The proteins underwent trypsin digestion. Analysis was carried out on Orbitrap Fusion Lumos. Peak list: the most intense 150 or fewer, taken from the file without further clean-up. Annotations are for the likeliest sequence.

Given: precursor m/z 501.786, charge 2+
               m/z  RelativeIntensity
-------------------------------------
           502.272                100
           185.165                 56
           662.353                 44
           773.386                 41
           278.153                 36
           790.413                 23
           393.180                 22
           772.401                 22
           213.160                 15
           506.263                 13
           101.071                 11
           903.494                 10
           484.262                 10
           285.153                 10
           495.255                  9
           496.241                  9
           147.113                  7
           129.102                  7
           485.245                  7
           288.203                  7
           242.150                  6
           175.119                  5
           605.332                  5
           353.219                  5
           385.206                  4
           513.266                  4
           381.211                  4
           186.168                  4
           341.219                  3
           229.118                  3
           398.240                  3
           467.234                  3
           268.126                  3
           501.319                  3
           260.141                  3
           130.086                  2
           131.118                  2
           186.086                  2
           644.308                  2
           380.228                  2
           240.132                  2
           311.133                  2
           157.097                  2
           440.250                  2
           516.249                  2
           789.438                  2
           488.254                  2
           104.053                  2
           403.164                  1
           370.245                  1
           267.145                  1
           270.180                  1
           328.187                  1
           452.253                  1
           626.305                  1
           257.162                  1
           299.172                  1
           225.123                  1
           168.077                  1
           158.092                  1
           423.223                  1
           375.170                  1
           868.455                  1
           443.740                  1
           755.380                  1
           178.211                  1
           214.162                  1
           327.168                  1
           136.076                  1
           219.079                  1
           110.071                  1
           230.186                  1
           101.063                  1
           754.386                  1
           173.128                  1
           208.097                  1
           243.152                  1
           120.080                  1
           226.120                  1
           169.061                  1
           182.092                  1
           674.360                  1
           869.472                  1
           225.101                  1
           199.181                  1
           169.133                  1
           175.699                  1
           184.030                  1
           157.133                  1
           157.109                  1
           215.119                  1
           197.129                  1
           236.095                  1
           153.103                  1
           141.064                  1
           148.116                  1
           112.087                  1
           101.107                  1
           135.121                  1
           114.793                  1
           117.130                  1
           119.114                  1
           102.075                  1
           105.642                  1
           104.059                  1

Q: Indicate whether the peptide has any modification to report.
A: No, none to report.

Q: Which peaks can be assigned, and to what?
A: 101.071 imm(Q), 101.107 imm(K), 102.075 imm(Q) isotope, 104.053 imm(M), 129.102 y1-H2O, 130.086 y1-NH3, 147.113 y1, 148.116 y1 isotope, 157.097 int(GV), 158.092 int(QG-CO), 185.165 a2, 186.086 int(QG), 186.168 a2 isotope, 213.160 b2, 214.162 b2 isotope, 229.118 int(ID), 242.150 int(LQ), 243.152 int(LQ) isotope, 260.141 y2-H2O, 270.180 int(GVI), 278.153 y2, 285.153 int(QGV), 299.172 int(LQG), 328.187 int(VID), 341.219 b3, 370.245 a4, 375.170 y3-H2O, 380.228 b4-H2O, 381.211 b4-NH3, 385.206 int(GVID), 393.180 y3, 398.240 b4, 443.740 y8-NH3++, 452.253 y8++, 488.254 y4-H2O, 506.263 y4, 605.332 y5, 662.353 y6, 772.401 y7-H2O, 773.386 y7-NH3, 790.413 y7, 903.494 y8

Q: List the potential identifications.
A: VLQGVIDMK (prob. 99%)

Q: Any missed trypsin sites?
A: None.

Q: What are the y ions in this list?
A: y1, y2, y3, y4, y5, y6, y7 and y8.

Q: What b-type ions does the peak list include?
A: b2, b3 and b4.